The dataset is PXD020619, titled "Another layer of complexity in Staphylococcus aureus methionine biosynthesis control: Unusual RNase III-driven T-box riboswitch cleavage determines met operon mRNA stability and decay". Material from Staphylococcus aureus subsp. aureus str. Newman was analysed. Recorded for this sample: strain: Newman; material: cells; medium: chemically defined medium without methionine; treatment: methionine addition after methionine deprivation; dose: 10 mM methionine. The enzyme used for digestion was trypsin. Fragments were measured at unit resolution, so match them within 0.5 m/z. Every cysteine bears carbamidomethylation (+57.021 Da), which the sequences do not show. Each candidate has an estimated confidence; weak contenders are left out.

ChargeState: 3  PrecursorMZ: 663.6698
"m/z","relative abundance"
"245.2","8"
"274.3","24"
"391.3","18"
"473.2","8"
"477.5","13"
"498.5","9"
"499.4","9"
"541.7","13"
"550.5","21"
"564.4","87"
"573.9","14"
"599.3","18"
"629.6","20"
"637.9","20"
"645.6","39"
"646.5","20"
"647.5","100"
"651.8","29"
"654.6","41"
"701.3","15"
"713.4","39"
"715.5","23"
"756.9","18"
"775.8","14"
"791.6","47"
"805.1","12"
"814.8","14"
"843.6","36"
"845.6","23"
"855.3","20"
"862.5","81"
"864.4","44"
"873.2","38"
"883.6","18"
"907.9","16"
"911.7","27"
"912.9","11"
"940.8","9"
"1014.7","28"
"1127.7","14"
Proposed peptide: MIVEEIQGNIANLSNSEK
P(correct): 0.99
Not ruled out: none
Chemical formula: C83H141N23O31S | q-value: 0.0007 | Source protein: Urease accessory protein UreE (ureE, A6QJD1) | Position in protein: 1-18 | Taxon: Staphylococcus aureus | Precursor neutral mass: 1987.988 Da
Explained peaks: 245.2: b2; 477.5: y4; 564.4: y5; 573.9: y11(2+); 637.9: y12(2+); 713.4: b13(2+); 715.5: b6; 756.9: b14(2+); 791.6: y7; 805.1: b15-H2O(2+); 843.6: b7; 845.6: y8-NH3; 862.5: y8; 873.2: y16(2+); 883.6: b8-NH3; 1014.7: b9; 1127.7: b10